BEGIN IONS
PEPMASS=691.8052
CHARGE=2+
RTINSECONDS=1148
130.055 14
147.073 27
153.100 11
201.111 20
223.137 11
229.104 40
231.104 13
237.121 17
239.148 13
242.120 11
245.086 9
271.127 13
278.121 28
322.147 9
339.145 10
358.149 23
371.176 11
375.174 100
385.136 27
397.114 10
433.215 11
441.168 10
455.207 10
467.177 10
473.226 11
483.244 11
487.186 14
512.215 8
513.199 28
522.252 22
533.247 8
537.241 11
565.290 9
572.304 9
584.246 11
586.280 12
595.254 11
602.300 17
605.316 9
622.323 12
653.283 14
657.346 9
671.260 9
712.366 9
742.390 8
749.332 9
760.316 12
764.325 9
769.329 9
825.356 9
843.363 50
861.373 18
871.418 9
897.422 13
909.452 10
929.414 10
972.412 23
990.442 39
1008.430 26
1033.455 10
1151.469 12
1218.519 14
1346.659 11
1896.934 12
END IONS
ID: ETGDAGASATFPMQ (prob. 90%)
Mods: none
Monoisotopic mass: 1381.5820 Da
Backbone bonds with an ion: 7 of 13
Fragment ions: {"y1-NH3": 130.06, "y1": 147.07, "int PM-CO": 201.11, "int PM": 229.10, "b2": 231.10, "y2": 278.12, "y3-NH3": 358.15, "y3": 375.17, "b4-H2O": 385.14, "b6-H2O": 513.20, "y4": 522.25, "b7-H2O": 584.25, "b8-H2O": 671.26, "b9": 760.32, "y7-NH3": 764.33, "b10-H2O": 843.36, "b10": 861.37, "y9": 909.45, "b11-H2O": 990.44, "b11": 1008.43, "b13-H2O": 1218.52}

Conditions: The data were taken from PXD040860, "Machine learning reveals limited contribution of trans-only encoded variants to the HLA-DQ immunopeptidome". The analysed material came from Homo sapiens. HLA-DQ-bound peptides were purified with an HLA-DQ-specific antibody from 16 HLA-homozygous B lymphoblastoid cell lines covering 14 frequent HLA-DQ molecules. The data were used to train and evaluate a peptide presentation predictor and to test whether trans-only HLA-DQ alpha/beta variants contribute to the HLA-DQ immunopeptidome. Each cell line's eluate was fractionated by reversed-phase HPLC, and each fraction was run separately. Conditions of this sample: run type: fraction series; strain: IHW09075; material: HLA-homozygous B lymphoblastoid cells; medium: RPMI with 15% fetal bovine serum and sodium pyruvate; extract: HLA-DQ-bound peptides (SPVL3 antibody affinity eluate); fraction: RP-HPLC fraction 19. No digest: the peptides were measured without adding a protease. Acquired on TripleTOF 5600.